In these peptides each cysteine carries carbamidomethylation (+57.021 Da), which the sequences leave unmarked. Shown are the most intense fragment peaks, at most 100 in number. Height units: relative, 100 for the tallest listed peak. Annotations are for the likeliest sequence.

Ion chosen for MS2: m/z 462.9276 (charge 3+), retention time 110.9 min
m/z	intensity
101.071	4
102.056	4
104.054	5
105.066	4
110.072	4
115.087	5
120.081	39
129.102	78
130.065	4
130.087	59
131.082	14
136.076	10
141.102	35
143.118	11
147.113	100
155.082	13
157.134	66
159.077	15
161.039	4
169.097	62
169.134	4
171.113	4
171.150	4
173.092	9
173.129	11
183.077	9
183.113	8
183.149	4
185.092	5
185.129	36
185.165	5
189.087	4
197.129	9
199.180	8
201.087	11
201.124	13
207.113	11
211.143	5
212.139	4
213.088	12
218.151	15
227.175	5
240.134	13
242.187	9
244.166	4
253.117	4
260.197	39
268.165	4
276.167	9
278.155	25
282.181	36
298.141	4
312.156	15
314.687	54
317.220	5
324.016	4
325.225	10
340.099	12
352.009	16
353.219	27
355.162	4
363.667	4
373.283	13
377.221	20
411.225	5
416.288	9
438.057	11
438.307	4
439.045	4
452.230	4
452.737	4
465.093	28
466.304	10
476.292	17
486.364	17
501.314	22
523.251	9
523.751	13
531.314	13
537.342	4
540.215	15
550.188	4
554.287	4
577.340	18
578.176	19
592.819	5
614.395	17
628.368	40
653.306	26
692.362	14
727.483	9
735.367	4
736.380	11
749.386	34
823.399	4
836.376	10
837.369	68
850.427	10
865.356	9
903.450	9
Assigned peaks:
imm(M)	104.054
y1-H2O+	129.102
y1-NH3+	130.087
y1+	147.113
a2+	157.134
b2+	185.129
internal APA	240.134
y2+	278.155
b3+	282.181
a4+	325.225
b4+	353.219
y3+	377.221
a5+	438.307
y9-H2O++	452.230
b5+	466.304
y4+	476.292
b6+	537.342
y5+	577.340
y12-H2O++	592.819
y6+	692.362
y7+	749.386
y8+	850.427
y9-H2O+	903.450
ID: LAPALATGN(deam)TVVMK (prob. 0.99)
Molecular formula: C61H107N15O19S
Matched intensity: 39%
Backbone bonds with an ion: 12 of 13
Organism: Homo sapiens
Observed mass: 1385.761 Da
Order not shown by the fragments: L1-A2

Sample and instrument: The sample originates from Homo sapiens. Recorded for this sample: method: Q Exactive, LC-MS/MS. Protease used: trypsin. Fragmentation technique: HCD.